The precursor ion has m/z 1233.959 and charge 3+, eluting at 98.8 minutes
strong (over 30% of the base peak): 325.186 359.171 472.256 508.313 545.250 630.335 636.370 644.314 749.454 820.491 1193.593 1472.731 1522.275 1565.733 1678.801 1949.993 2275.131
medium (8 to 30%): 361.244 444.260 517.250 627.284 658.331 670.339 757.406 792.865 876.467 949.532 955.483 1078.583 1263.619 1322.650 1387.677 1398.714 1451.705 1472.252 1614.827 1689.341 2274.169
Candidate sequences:
- IPNFWVTAFVNHPQVSALLNEEDEEALQFLTK (confident, 99%)
Modifications: none
Formula: C171H255N41O51
Calculated monoisotopic mass: 3698.8621 Da
Cleavages seen: 18 of 31
From protein: SET protein (DPMN_149812, A0A9D4FEH6)
Position in protein: 53-84
Measured neutral mass: 3698.855 Da
Stretches of unproven order: I1-N3, T7-H12, P13-V15, S16-L18, L30-K32
Identified fragments: y3+ (361.244), y4+ (508.313), y5+ (636.370), y6+ (749.454), y7+ (820.491), y8+ (949.532), y9+ (1078.583), y10+ (1193.593), y11+ (1322.650), y12+ (1451.705), y13+ (1565.733), y14+ (1678.801), y17+ (1949.993), y20+ (2274.169), y26++ (1472.252), y28++ (1614.827), b3+ (325.186), b4+ (472.256), b5+ (658.331), b6+ (757.406), a4+ (444.260), a5+ (630.335), int(PNF) (359.171), int(PNFW) (545.250), int(PNFWV) (644.314)

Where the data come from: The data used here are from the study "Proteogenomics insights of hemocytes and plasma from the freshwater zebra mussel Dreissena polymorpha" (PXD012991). Sample source (organism): Dreissena polymorpha. Enzyme: trypsin. Note that the instrument was Q Exactive.